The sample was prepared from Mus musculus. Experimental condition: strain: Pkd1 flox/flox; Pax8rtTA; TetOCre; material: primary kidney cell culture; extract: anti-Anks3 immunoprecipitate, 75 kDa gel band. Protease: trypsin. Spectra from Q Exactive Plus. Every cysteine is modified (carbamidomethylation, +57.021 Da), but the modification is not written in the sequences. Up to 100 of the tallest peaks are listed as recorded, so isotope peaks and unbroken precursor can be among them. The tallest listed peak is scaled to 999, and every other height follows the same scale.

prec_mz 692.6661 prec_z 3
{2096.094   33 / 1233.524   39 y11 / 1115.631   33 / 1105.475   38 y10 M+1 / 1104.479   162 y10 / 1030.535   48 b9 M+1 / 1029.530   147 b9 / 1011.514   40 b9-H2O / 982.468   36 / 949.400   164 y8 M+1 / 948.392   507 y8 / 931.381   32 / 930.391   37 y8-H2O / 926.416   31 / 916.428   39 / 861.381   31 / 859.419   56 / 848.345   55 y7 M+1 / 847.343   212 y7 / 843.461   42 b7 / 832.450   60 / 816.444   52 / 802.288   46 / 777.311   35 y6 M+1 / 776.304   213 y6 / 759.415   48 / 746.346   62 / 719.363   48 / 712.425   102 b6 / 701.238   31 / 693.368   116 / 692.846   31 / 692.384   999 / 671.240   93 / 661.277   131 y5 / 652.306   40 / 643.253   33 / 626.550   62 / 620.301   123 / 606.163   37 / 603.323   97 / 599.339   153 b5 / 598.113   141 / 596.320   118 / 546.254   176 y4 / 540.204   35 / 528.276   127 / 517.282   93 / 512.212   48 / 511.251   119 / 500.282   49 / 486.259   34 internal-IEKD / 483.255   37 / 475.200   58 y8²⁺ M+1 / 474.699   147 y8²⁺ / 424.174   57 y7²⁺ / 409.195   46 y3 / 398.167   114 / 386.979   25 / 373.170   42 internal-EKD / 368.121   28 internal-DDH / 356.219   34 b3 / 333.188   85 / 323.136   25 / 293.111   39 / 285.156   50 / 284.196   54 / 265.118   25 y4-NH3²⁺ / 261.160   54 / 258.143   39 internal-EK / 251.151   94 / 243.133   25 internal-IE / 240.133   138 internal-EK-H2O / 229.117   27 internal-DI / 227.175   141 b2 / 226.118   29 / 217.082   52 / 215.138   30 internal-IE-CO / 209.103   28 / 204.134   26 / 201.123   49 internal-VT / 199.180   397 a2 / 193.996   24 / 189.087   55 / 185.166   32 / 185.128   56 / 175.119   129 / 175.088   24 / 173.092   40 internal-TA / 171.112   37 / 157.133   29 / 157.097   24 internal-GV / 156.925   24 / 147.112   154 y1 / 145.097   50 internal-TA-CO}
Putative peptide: IIEKDIMEGVTADDHMMK - secure, 99%
Mods: none
Elemental formula: C87H146N22O30S3
Calculated monoisotopic mass: 2074.9737 Da
Explained intensity: 49%
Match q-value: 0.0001